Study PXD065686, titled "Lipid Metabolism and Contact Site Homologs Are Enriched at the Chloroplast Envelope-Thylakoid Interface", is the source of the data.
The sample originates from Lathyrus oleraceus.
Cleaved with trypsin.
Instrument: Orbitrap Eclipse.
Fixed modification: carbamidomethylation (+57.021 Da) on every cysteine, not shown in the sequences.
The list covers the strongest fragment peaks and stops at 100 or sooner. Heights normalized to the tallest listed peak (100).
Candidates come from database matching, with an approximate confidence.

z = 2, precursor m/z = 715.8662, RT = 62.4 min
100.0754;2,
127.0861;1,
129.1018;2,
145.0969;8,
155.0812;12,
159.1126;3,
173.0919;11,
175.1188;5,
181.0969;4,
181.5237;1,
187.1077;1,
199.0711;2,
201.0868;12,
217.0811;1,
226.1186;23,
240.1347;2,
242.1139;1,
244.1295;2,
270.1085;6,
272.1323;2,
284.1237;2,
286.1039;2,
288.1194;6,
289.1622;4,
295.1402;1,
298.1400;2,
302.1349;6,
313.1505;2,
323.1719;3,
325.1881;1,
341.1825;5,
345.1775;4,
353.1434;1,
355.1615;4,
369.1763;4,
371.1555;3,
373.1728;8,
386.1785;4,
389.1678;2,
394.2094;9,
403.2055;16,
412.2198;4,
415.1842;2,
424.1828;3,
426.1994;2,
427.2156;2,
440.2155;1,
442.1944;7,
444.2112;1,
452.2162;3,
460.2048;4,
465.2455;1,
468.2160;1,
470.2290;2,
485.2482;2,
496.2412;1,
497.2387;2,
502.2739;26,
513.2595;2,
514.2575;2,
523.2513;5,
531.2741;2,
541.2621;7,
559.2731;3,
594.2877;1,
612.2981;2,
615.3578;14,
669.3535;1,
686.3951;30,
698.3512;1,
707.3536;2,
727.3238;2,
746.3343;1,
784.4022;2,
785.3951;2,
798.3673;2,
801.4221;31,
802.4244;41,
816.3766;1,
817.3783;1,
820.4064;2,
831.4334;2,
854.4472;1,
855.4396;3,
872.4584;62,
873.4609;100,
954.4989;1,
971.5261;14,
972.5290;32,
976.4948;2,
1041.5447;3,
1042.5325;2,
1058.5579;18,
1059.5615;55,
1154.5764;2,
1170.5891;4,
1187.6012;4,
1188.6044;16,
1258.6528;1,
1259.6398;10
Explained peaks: {"y(1)": 175.12, "y(2)": 289.16, "y(3)": 403.21, "y(4)": 502.27, "y(5)": 615.36, "y(6)": 686.40, "y(7)": 801.42, "y(8)": 872.46, "y(9)": 971.53, "y(10)": 1058.56, "y(11)": 1187.60, "b(2)": 173.09, "b(3)": 244.13, "b(4)": 373.17, "b(5)": 460.20, "b(6)": 559.27, "b(9)": 816.38, "y(2)-NH3": 272.13, "y(3)-NH3": 386.18, "y(4)-NH3": 485.25, "y(7)-NH3": 784.40, "y(8)-H2O": 854.45, "y(8)-NH3": 855.44, "y(9)-NH3": 954.50, "b(2)-H2O": 155.08, "b(3)-H2O": 226.12, "b(4)-H2O": 355.16, "b(5)-H2O": 442.19, "b(6)-H2O": 541.26, "b(7)-H2O": 612.30, "b(8)-H2O": 727.32, "b(9)-H2O": 798.37, "a(2)": 145.10, "a(4)": 345.18, "a(6)": 531.27, "p-NH3++": 707.35, "internal SV-CO": 159.11, "internal SV": 187.11, "internal ES-H2O": 199.07, "internal AE": 201.09, "internal ES": 217.08, "internal AES-H2O": 270.11, "internal TAE-H2O": 284.12, "internal AES": 288.12, "internal TAE": 302.13, "internal TAES": 389.17, "b(9) isotope": 817.38}
Candidates, best first: {"ATAESVADAIVNNR": "99%"}
Modified residues: none
Share of listed intensity explained: 52%
Bonds covered: 12 of 13
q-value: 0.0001
Protein: AtTam37 zinc finger domain-containing protein (KIW84_056790, A0A9D4WZA6)
Neutral mass: 1429.718 Da
Stretches of unproven order: A1-T2